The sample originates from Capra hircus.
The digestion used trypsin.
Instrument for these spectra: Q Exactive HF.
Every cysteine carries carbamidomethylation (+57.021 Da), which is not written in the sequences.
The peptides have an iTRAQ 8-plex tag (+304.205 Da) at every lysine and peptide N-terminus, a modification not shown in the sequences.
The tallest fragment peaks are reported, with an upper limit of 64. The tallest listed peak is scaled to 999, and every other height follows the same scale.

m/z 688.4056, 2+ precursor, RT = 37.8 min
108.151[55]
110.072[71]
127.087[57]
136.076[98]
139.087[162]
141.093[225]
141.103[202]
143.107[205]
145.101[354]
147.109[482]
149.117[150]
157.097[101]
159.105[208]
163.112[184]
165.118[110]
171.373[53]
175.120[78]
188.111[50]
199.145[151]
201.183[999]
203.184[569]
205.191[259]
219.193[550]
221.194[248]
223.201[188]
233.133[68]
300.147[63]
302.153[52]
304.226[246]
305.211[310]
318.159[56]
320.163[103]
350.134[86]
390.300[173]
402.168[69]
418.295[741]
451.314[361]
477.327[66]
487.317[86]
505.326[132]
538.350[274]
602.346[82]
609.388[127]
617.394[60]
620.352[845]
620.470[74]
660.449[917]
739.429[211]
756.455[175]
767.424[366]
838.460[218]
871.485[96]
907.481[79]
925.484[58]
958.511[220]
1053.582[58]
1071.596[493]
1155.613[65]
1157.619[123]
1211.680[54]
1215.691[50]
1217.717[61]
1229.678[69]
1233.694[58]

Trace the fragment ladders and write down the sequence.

The 2+ precursor ion, m/z 688.4056, has neutral mass 1374.797 Da.

y series from the C-terminal end, starting value H2O + H+ (19.018):
y1 451.314: +432.296 = K(+304.21)
y2 538.350: +87.036 = S
y3 609.388: +71.038 = A
y4 756.455: +147.067 = F
y5 871.485: +115.030 = D
y6 958.511: +87.026 = S
Last y -> MH+ (whole peptide): 417.29 = L/I with the terminal +304.21

b ladder (N-terminus first), start = proton (1.007):
b1 418.295: +417.288 = L/I with the terminal +304.21
b2 505.326: +87.031 = S
b3 620.352: +115.026 = D
b4 767.424: +147.072 = F
b5 838.460: +71.036 = A
b6 925.484: +87.024 = S
What is left from the last b ion to MH+ less water: 432.31 = K(+304.21)

The peptide that matches is LSDFASK, with a calculated mass of 1374.797 Da. These steps cannot tell L from I.

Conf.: firm
Ion assignments:
305.21 tag ion
350.13 int(SDF)
390.30 a1
418.30 b1
451.31 y1
477.33 a2
487.32 b2-H2O
505.33 b2
538.35 y2
602.35 b3-H2O
609.39 y3
620.35 b3
739.43 y4-NH3
756.46 y4
767.42 b4
838.46 b5
871.49 y5
907.48 b6-H2O
925.48 b6
958.51 y6